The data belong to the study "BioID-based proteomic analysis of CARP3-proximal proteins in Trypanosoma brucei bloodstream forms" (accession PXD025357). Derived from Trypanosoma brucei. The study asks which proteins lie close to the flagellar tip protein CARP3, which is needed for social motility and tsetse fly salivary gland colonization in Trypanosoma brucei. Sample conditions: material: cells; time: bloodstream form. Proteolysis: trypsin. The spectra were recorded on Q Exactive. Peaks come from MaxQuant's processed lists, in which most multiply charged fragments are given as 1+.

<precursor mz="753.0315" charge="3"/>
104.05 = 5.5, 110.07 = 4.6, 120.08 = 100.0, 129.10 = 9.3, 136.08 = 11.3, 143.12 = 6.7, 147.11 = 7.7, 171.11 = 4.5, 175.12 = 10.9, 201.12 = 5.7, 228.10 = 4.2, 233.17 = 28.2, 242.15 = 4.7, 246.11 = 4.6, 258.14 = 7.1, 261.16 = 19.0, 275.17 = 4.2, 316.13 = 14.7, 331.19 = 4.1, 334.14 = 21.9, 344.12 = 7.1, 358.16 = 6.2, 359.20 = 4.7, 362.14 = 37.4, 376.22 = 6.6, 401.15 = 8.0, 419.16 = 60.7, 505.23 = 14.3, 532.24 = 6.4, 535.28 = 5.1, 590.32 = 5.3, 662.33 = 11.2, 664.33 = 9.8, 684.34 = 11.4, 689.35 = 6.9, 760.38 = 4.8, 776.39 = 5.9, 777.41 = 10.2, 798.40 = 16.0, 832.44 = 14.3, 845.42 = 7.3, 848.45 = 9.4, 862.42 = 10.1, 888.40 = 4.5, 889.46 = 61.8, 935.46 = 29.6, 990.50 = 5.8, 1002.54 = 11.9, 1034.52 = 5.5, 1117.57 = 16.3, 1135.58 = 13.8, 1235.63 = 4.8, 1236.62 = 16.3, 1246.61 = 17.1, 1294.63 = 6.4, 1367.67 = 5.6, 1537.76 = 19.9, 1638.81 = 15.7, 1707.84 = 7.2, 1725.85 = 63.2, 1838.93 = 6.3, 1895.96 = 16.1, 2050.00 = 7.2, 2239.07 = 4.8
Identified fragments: 147.11 (y1); 275.17 (y2); 376.22 (y3); 798.40 (y7); 935.46 (y8); 1034.52 (y9); 1135.58 (y10); 1236.62 (y11); 1367.67 (y12); 684.34 (y12^2); 1537.76 (y14); 1638.81 (y15); 1725.85 (y16); 1838.93 (y17); 1895.96 (y18); 362.14 (b3); 419.16 (b4); 532.24 (b5); 129.10 (y1-H2O); 258.14 (y2-NH3); 359.20 (y3-NH3); 1117.57 (y10-H2O); 760.38 (y14-H2O^2); 1707.84 (y16-H2O); 344.12 (b3-H2O); 401.15 (b4-H2O); 334.14 (a3); 143.12 (int GI-CO); 171.11 (int GI); 201.12 (int IS); 228.10 (int STG-H2O); 246.11 (int STG); 104.05 (imm(M)); 110.07 (imm(H)); 120.08 (imm(F)); 136.08 (imm(Y))
Ranking:
* [+27.9949]-EGFGISTGLMTTVHSYTATQK [good]
Mods: formylation on the N-terminus | Molecular formula: C98H153N25O34S | Precursor mass error: -0.3 ppm | Bonds covered: 14 of 20 | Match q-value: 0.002